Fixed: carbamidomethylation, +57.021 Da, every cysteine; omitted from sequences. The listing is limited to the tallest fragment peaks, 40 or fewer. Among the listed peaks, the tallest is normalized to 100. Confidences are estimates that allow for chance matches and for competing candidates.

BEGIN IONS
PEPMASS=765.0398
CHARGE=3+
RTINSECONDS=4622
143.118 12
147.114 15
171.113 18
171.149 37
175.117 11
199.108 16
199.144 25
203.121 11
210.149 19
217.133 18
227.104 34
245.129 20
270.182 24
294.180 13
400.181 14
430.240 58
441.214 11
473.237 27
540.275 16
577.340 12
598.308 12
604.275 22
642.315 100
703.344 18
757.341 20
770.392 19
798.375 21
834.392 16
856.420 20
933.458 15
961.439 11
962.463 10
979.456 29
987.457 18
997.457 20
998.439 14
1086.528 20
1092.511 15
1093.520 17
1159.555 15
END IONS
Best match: VVAVNDPFIDPEYMVYM(ox)FK (prob. 0.99)
Modified residues: oxidation on M17 | Chemical formula: C108H157N21O30S2 | Calculated mass: 2292.0847 Da | Bonds covered: 10 of 18 | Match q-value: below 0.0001 | From protein: Glyceraldehyde-3-phosphate dehydrogenase, testis-specific (GAPDHS, O14556) | Protein positions: 101-119 | Observed mass: 2292.098 Da | Order not shown by the fragments: V4-D6, P7-E12
Peaks accounted for: 147.114 (y1), 171.149 (a2), 199.144 (b2), 270.182 (b3), 294.180 (y2), 400.181 (internal-AVND), 441.214 (y3), 473.237 (internal-DPFI), 598.308 (b6), 604.275 (y4), 703.344 (y5), 770.392 (y6-CH4SO), 834.392 (y6), 997.457 (y7)

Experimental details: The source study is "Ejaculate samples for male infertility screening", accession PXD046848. The sample originates from Homo sapiens. Experimental condition: material: spermatozoa; clinical group: healthy normozoospermic fertile. Proteins were cut into peptides with trypsin. Data were collected on Q Exactive HF.